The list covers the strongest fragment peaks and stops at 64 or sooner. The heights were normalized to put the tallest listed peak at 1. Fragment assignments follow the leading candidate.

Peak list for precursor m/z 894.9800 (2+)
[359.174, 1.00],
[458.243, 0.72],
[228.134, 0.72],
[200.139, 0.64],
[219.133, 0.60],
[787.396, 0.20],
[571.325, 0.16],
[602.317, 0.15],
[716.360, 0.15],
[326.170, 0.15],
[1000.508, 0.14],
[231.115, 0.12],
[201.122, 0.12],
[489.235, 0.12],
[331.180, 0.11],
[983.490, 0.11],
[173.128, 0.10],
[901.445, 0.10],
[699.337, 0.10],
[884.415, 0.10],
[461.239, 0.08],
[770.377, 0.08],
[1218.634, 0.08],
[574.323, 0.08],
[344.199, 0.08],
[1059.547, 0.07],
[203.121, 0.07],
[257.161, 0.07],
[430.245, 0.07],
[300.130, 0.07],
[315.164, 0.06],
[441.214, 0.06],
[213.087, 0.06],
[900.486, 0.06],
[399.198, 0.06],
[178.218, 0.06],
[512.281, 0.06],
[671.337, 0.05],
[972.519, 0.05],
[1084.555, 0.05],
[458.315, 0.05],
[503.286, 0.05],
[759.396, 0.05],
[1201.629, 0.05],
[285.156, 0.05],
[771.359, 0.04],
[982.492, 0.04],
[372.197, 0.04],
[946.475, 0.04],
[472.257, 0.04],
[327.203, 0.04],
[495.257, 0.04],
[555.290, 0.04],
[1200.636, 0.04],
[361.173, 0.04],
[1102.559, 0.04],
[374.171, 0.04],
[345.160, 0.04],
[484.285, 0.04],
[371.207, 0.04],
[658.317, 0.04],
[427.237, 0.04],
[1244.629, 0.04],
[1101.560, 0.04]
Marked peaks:
ion	m/z
b3	359.174
b4	458.243
b2	228.134
a2	200.139
y2	219.133
b5	571.325
int(PDLYL)	602.317
int(PDLYLN)	716.360
int(IPD)	326.170
int(MV)	231.115
y2-H2O	201.122
int(PDLY)	489.235
a3	331.180
y12	1218.634
int(IMV)	344.199
b9	1059.547
int(MV-CO)	203.121
a4	430.245
int(NAGG)	300.130
int(GGVT)	315.164
b4-NH3	441.214
int(PD)	213.087
y6	503.286
int(AGGV)	285.156
ID: NIMVIPDLYLNAGGVTV (confidence 90%)
Modifications: none | Theoretical neutral mass: 1787.9492 Da | Share of listed intensity explained: 69% | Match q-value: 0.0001 | Observed mass: 1787.945 Da | Cleavage: one end was not made by the enzyme | Residues the ladder does not order: N1-I2, P6-Y9, L10-N11, A12-V15, T16-V17

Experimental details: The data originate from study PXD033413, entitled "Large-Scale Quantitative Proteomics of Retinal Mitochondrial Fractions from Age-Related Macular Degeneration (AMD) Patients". Organism of origin: Homo sapiens. Experimental condition: material: retinal pigment epithelium, organelle-enriched fraction; clinical group: no AMD (Minnesota Grading System stage 1). The digestion used trypsin. Recorded on Orbitrap Fusion Lumos.